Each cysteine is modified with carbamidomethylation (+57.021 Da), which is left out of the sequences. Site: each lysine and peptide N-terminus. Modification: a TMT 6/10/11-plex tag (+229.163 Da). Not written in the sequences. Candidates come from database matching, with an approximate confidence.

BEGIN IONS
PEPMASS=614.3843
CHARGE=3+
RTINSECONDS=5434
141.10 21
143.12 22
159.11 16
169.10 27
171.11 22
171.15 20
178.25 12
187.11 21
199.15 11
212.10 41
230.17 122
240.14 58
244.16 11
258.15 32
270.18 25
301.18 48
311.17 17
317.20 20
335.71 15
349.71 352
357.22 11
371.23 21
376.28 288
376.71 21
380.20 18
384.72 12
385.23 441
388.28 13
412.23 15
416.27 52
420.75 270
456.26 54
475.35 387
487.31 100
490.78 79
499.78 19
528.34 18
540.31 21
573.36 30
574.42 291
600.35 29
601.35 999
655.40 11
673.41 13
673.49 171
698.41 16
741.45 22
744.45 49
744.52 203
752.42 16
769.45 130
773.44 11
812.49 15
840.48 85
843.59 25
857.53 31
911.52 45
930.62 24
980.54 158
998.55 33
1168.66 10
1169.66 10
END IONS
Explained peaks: y1 at 376.28; y2 at 475.35; y3 at 574.42; y4 at 673.49; y5 at 744.52; y6 at 843.59; y7 at 930.62; b1 at 317.20; b2 at 416.27; b3 at 487.31; b4 at 601.35; b5 at 698.41; b6 at 769.45; b7 at 840.48; b8 at 911.52; b9 at 998.55; b11 at 1168.66; y9-NH3^2 at 528.34; b6-NH3 at 752.42; b9-H2O at 980.54; a2 at 388.28; a4 at 573.36; a6 at 741.45; a7 at 812.49; internal PA-CO at 141.10; internal VA-CO at 143.12; internal SV-CO at 159.11; internal PA at 169.10; internal VA at 171.11; internal VV-CO at 171.15; internal SV at 187.11; internal VV at 199.15; internal NP at 212.10; internal PAA at 240.14; internal ASV at 258.15; internal VAV at 270.18; internal PAAA at 311.17; internal SVAV at 357.22; intact tag at 230.17; b11 iso1 at 1169.66
Peptide: SVANPAAASVAVVVK
ID confidence: near certain, 99%
Calculated mass: 1840.1188 Da
Precursor error: +6.7 ppm
Bonds covered: 14 of 14
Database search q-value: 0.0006
Source protein: Putative cell wall binding repeat 2-containing protein (Dhaf_4483, B8FWI6)
Location: 1005-1019
Species: Desulfitobacterium hafniense
Peptide ends: one end was not made by the enzyme
Residues the ladder does not order: none

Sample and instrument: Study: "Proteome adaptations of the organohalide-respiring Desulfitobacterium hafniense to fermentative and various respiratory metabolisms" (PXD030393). The sample analysed here came from Desulfitobacterium hafniense DCB-2. Recorded for this sample: strain: DCB-2; material: cells; extract: OFF-Gel peptide fraction; fraction: 12. The digestion used trypsin. The instrument in this experiment was Orbitrap Fusion Lumos; ions were fragmented by HCD.